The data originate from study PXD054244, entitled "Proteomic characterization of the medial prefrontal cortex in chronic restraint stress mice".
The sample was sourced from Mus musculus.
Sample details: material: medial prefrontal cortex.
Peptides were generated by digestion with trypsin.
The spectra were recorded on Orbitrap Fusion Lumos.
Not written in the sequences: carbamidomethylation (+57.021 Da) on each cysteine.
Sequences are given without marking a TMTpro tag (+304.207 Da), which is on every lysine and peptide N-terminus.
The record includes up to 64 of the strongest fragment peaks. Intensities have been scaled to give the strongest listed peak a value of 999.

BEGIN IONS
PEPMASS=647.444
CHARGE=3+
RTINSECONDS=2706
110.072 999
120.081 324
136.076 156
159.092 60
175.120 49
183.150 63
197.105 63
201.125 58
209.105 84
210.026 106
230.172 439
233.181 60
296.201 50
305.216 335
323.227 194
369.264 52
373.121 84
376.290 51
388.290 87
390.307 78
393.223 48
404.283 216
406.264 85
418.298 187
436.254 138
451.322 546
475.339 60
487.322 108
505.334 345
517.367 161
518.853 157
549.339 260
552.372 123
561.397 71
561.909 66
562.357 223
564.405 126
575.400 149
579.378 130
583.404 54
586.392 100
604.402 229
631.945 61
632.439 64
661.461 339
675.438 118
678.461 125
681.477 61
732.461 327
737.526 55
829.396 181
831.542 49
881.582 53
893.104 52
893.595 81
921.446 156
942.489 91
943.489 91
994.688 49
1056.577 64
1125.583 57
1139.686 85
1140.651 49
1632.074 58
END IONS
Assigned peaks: {"intact tag": 305.22, "b1²⁺": 369.26, "y1": 451.32, "b3²⁺": 475.34, "y6-H2O²⁺": 487.32, "b4²⁺": 518.85, "y2-NH3": 562.36, "b5²⁺": 575.40, "y2": 579.38, "b6²⁺": 631.95, "y3": 678.46, "b7²⁺": 681.48, "b1": 737.53}
Best candidate: KVLSLLVQK (prob. 0.99)
PTMs: only the fixed ones | Molecular formula: C72[13C]21H165N15[15N]6O21 | Theoretical neutral mass: 1939.3016 Da | Bonds covered: 7 of 8 | Protein: Protein zer-1 homolog (Zer1, Q80ZJ6) | Taxon: Mus musculus | Order not shown by the fragments: V2-L3